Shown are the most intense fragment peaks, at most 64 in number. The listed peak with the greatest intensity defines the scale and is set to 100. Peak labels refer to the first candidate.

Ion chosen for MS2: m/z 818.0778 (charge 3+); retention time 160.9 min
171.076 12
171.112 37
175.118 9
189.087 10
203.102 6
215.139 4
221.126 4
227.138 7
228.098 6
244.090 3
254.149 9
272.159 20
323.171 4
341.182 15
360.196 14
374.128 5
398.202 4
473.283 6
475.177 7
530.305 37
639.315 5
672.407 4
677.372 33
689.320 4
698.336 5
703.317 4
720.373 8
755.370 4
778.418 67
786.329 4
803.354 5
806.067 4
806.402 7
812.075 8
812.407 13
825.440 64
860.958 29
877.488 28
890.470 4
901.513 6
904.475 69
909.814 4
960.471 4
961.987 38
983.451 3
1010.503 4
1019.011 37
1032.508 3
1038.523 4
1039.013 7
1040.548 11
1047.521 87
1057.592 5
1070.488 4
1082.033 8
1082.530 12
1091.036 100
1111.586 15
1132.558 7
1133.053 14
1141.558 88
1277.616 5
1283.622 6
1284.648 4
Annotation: internal-TS-H2O at 171.076 | b2 at 171.112 | y1 at 175.118 | internal-TS at 189.087 | internal-IT at 215.139 | internal-GDA at 244.090 | b3-H2O at 254.149 | b3 at 272.159 | b4-H2O at 341.182 | y3 at 360.196 | internal-SGND at 374.128 | b5-H2O at 398.202 | y4 at 473.283 | y5 at 530.305 | y6 at 677.372 | y13 2+ at 720.373 | y7 at 778.418 | b9-NH3 at 786.329 | b9 at 803.354 | p-H2O 3+ at 812.075 | p-NH3 3+ at 812.407 | y15 2+ at 825.440 | y16 2+ at 860.958 | y8 at 877.488 | y17 2+ at 904.475 | y18 2+ at 961.987 | y19-NH3 2+ at 1010.503 | y19 2+ at 1019.011 | y20-NH3 2+ at 1039.013 | y9 at 1040.548 | y20 2+ at 1047.521 | y21-H2O 2+ at 1082.033 | y21-NH3 2+ at 1082.530 | y21 2+ at 1091.036 | y10 at 1111.586 | y22-H2O 2+ at 1132.558 | y22-NH3 2+ at 1133.053 | y22 2+ at 1141.558
Top candidate: GITSGNDSAPLRGDAYVTFGLGQR [99%]
Chemical formula: C105H166N32O36 | Calculated mass: 2451.2142 Da | Explained intensity: 89% | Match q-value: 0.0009

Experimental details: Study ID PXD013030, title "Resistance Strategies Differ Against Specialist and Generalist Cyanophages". Sample conditions: organism: Synechococcus; treatment: cyanophage infection. The proteins had been digested by trypsin. The mass spectrometer used was Q Exactive, with HCD as the fragmentation method.